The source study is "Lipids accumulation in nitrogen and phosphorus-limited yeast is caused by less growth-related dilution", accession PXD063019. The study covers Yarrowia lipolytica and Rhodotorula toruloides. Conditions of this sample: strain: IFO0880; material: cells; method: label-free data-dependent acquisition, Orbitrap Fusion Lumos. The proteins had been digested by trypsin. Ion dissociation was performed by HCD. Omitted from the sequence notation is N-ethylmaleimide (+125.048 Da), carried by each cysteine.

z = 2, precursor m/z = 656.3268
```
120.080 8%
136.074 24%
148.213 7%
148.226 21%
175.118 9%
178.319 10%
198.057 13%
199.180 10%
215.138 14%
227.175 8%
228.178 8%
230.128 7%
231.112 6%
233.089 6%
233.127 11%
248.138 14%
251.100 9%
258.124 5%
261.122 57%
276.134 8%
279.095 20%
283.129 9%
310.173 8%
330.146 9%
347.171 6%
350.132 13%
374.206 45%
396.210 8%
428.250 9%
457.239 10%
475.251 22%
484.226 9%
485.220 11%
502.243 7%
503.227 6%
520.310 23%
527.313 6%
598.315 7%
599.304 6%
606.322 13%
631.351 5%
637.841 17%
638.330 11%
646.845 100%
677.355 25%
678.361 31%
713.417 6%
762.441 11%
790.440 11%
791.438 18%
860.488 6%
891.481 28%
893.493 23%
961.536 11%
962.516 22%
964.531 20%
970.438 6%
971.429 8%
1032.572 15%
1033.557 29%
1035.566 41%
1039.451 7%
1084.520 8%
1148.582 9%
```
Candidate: YDAAELEPLYK - 0.99
Modified residues: none | Theoretical neutral mass: 1310.6394 Da | Intensity explained: 25% | Bonds covered: 7 of 10 | Observed mass: 1310.639 Da | Stretches of unproven order: L6-E7, P8-L9, Y10-K11
Ions assigned: 136.074 (immonium Y), 251.100 (a(2)), 279.095 (b(2)), 310.173 (y(2)), 350.132 (b(3)), 374.206 (PLY internal), 520.310 (y(4)), 631.351 (y(5)-H2O), 762.441 (y(6)), 891.481 (y(7)), 962.516 (y(8)), 1033.557 (y(9)), 1148.582 (y(10))
Probably mixed in: QFAATIASSVSAR (2+), giving 175.118 (y(1)), 276.134 (b(2)), 347.171 (b(3)), 606.322 (y(6)), 677.355 (y(7)), 790.440 (y(8))